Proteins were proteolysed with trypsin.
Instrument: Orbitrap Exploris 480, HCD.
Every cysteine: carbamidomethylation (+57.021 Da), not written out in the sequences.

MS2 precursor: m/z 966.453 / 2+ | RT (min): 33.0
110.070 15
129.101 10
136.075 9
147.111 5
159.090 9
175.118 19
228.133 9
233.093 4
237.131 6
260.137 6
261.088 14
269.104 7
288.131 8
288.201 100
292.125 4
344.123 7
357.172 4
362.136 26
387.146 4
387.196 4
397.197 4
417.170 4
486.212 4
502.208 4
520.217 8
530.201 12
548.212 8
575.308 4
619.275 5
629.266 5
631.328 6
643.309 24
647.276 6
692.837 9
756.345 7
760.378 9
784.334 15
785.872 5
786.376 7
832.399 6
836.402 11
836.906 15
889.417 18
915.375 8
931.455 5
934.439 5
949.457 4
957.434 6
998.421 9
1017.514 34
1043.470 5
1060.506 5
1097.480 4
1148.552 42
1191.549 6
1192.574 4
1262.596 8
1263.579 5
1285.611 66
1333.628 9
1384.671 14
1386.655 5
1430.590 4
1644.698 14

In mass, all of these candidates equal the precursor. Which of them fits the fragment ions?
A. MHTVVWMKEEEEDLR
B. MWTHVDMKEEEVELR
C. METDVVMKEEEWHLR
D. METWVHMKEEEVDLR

Answer: D
Tally of matched b and y ions: 5 for A, 3 for B, 8 for C and 21 for D.

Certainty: 0.99
Peak annotations:
110.070: Imm-H
159.090: Imm-W
175.118: y_1
233.093: a_2
237.131: internal-VH
260.137: internal-TW-CO
261.088: b_2
269.104: internal-HM
288.131: internal-TW
288.201: y_2
344.123: b_3-H2O
362.136: b_3
387.196: internal-TWV
397.197: internal-HMK
417.170: internal-ETW
520.217: a_4
530.201: b_4-H2O
548.212: b_4
629.266: b_5-H2O
631.328: y_5
643.309: y_10(2+)
647.276: b_5
692.837: y_11(2+)
756.345: a_6
760.378: y_6
784.334: b_6
785.872: y_12(2+)
786.376: y_12(2+)+i
836.402: y_13(2+)
836.906: y_13(2+)+i
889.417: y_7
915.375: b_7
957.434: parent-H2O(2+)
1017.514: y_8
1043.470: b_8
1148.552: y_9
1285.611: y_10
1384.671: y_11
1430.590: b_11
1644.698: b_13
Another precursor seems to contribute: VQEEIAAMEVAGESGGGAVK/2 at m/z 966.47, with y_1 147.111, b_2 228.133, b_3 357.172, b_4 486.212, y_7 575.308, y_13 1191.549, y_14 1262.596, y_15 1333.628